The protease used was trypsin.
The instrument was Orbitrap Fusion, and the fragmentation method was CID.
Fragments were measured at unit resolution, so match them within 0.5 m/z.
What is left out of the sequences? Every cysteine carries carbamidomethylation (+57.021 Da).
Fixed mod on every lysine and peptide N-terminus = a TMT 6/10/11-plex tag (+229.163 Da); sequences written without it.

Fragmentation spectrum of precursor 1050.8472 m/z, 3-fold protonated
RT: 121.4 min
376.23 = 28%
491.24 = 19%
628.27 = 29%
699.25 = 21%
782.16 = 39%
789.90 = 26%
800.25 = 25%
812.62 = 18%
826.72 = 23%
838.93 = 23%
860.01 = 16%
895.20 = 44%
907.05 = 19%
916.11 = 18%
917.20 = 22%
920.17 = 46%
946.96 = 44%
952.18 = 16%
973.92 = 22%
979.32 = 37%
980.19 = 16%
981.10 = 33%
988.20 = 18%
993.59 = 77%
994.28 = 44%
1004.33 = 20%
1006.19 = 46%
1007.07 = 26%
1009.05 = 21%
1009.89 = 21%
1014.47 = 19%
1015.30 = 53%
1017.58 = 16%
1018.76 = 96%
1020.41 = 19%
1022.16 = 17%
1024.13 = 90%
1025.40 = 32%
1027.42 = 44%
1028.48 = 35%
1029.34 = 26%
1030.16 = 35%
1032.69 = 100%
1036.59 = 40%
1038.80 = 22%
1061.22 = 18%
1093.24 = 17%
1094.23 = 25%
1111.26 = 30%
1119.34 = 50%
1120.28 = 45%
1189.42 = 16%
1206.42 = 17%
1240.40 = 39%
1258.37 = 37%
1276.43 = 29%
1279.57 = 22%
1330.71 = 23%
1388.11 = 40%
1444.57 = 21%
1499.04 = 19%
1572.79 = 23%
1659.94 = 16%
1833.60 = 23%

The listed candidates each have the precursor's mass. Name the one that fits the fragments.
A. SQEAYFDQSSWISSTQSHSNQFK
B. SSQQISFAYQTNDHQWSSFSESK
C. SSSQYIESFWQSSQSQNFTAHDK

Chosen: C (SSSQYIESFWQSSQSQNFTAHDK). For the b and y ions, the match counts are 2 for A, 8 for B and 21 for C.

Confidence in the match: confident, 99%
Marked peaks: 895.20 (b6), 946.96 (y14²⁺), 1388.11 (b22²⁺), 782.16 (b5), 1240.40 (b9-H2O), 1258.37 (b9), 981.10 (b15²⁺), 1111.26 (b8), 1276.43 (y9), 628.27 (y3), 789.90 (y12²⁺), 800.25 (y5), 1330.71 (y20²⁺ or b21²⁺), 699.25 (y4), 1444.57 (b10), 1020.41 (y15²⁺), 491.24 (y2 or b3), 1061.22 (y7), 1093.24 (b17-H2O²⁺ or b8-H2O), 1189.42 (y8)